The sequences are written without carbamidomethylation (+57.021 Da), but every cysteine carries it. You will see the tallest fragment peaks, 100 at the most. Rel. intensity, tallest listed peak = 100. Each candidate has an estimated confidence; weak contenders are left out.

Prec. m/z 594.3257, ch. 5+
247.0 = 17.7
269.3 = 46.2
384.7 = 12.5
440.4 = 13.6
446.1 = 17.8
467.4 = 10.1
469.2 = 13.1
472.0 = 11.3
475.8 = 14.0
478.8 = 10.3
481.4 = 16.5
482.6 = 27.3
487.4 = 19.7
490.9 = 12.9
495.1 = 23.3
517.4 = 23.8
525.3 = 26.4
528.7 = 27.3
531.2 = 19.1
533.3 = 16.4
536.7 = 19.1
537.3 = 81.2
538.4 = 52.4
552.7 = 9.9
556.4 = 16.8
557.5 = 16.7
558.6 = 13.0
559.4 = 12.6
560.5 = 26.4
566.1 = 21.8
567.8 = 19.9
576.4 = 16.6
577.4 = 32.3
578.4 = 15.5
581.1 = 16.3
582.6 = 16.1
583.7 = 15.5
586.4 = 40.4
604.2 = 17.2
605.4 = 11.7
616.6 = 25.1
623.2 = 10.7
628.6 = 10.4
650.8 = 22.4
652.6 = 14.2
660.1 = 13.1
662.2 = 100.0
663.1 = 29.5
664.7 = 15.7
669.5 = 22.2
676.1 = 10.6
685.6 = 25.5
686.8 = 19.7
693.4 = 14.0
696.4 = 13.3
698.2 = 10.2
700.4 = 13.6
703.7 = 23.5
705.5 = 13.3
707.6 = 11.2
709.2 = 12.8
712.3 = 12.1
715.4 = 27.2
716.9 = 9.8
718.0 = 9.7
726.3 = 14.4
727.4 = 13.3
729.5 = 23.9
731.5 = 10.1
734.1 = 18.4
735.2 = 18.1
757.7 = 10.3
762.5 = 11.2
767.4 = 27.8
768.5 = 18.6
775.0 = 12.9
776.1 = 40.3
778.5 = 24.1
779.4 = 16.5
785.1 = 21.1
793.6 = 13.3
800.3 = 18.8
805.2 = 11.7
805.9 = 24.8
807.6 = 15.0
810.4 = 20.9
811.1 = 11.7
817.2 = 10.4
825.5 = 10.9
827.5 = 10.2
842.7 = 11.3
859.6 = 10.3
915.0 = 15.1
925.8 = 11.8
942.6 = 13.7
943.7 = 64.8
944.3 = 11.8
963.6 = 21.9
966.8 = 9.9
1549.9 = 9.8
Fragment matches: y4+ = 440.4; y5+ = 537.3; b8+ = 696.4; b9+ = 767.4; b11+ = 963.6; b11++ = 482.6; a3+ or y5++ = 269.3
Assignment: KPAAGLSAAPVPPAAAPLLDFSSDSVPPAPR
Estimated probability: 0.90
Modified residues: none
Elemental formula: C135H215N35O40
Monoisotopic mass: 2966.5866 Da
Bond coverage: 5 of 30
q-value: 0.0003
Source protein: Reticulon-4 (Rtn4, Q99P72)
Protein's organism: Mus musculus
Observed mass: 2966.592 Da
Residues the ladder does not order: K1-A8, P10-V11, P12-V26, P28-R31

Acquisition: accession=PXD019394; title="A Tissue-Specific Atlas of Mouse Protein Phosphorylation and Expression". organism=Mus musculus. Conditions of this sample: run type: fraction series; material: brain; extract: whole proteome, in-gel tryptic digest; fraction: 3. The enzyme used for digestion was trypsin. Setup: LTQ Orbitrap, CID. The fragment scans are low resolution (about ±0.5 m/z).